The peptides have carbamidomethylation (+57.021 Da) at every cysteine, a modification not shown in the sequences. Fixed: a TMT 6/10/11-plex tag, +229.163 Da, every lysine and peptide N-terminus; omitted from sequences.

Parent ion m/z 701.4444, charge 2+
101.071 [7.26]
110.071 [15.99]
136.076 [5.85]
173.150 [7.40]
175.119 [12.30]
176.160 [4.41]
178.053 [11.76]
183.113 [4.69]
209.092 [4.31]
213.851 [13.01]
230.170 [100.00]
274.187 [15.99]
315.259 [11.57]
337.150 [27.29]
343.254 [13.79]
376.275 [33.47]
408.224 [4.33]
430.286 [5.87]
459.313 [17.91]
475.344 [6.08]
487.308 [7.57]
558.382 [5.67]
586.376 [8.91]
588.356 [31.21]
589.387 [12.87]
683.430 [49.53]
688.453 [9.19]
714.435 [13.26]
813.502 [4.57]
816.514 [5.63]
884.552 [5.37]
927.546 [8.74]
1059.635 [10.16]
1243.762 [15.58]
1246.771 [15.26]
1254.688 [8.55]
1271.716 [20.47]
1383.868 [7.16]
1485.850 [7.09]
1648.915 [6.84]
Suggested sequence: ISGVQVNVK 99%
PTMs: only the fixed ones
Formula: C57[13C]8H114N14[15N]2O17
Explained intensity: 49%
Cleavages seen: 8 of 8
Organism: Homo sapiens
Observed mass: 1400.874 Da
Residues whose order the peaks leave open: none
Annotated peaks: y1 = 376.275 | y2 = 475.344 | y3 = 589.387 | y4 = 688.453 | y5 = 816.514 | y8 = 1059.635 | b1 = 343.254 | b2 = 430.286 | b3 = 487.308 | b4 = 586.376 | b5 = 714.435 | b6 = 813.502 | b7 = 927.546 | a1 = 315.259 | a3 = 459.313 | a4 = 558.382 | imm(Q) = 101.071 | whole tag = 230.170

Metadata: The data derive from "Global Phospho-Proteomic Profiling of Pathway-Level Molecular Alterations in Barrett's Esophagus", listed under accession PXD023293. Sample from Homo sapiens. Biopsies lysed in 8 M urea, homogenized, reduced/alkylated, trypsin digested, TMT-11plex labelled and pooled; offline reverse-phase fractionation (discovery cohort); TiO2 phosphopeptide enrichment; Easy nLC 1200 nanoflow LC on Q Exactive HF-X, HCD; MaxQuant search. Conditions of this sample: material: esophageal biopsy; multiplexed: Barrett's esophagus, paired adjacent normal and non-Barrett's control biopsies. Protease used: trypsin. What were the spectra measured on? Q Exactive HF-X. The peak lists were processed by MaxQuant, which moves fragments of known charge to their 1+ m/z.